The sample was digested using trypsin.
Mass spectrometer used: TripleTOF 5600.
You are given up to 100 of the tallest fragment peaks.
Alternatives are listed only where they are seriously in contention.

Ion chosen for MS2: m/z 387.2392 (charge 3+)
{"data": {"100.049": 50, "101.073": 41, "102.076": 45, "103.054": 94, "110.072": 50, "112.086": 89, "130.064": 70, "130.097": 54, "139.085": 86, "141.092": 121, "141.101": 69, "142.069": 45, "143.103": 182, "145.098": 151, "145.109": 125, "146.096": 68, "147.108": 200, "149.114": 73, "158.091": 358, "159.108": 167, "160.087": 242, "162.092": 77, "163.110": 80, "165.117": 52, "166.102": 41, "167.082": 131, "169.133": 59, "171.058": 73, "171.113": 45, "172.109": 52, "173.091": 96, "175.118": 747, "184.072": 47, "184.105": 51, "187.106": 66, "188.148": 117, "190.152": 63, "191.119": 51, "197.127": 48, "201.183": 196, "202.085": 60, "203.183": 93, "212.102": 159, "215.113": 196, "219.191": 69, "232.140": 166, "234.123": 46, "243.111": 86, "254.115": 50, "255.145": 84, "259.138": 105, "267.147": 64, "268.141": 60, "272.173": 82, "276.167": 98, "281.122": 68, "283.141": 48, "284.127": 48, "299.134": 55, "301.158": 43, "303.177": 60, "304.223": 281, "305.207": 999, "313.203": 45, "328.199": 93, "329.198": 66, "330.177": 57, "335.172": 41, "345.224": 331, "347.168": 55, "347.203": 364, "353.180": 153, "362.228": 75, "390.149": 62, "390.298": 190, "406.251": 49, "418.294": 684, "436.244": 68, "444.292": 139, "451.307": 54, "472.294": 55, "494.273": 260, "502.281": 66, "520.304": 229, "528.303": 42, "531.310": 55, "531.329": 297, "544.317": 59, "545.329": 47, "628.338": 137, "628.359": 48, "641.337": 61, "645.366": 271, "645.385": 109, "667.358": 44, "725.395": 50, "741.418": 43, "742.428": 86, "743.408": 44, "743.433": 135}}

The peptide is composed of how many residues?
It has 8 residues.

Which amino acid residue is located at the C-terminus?
Arginine (R)

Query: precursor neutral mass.
The neutral mass is 1158.696 Da, from (m/z − 1.00728) × 3.

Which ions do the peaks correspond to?
mz,ion
112.09,immonium R-NH3
158.09,y1-NH3
175.12,y1
215.11,y2-NH3
232.14,y2
281.12,int(PNS-H2O)
299.13,int(PNS)
328.20,y3-NH3
345.22,y3
390.30,a1
418.29,b1
444.29,y4
531.33,y5
628.34,y6-NH3
645.37,y6
725.40,y7-NH3

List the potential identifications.
(+304.21)-LPNSVLGR
Conf.: confident

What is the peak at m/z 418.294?
The ion b1 gives the peak at m/z 418.294; it corresponds to the first residue (L), charge 1+.